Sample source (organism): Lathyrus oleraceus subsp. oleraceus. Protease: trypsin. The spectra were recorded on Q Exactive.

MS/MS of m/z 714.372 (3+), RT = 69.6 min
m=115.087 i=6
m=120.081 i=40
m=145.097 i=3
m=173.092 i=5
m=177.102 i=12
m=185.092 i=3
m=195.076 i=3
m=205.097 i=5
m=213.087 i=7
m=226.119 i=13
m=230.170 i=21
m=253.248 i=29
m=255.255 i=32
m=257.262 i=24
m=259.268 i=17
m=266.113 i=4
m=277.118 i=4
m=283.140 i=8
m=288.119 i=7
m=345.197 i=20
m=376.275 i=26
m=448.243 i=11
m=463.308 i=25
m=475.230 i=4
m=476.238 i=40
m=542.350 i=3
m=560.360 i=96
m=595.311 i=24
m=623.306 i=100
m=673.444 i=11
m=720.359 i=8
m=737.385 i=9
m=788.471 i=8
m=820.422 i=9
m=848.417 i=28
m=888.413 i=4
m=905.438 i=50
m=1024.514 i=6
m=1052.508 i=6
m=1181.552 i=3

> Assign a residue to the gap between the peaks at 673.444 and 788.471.
It works out to 115.027, which fits aspartate (D) (residue mass 115.027).

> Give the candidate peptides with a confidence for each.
{"[+229.1629]-DMFPQGFETADLPSK[+229.1629]": 0.99}

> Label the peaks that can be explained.
ion	m/z
immonium F	120.081
internal TA-CO	145.097
internal TA	173.092
internal GF-CO	177.102
internal PS	185.092
internal GF	205.097
internal PQ	226.119
intact tag	230.170
internal FE	277.118
internal PQG	283.140
internal TAD	288.119
b1	345.197
y1	376.275
a2	448.243
y2	463.308
b2	476.238
y3-H2O	542.350
y3	560.360
a3	595.311
b3	623.306
y4	673.444
b4	720.359
y5	788.471
a5	820.422
b5	848.417
b6-NH3	888.413
b6	905.438
a7	1024.514
b7	1052.508
b8	1181.552

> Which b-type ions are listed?
b1, b2, b3, b4, b5, b6, b7 and b8.

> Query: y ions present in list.
y1, y2, y3, y4 and y5.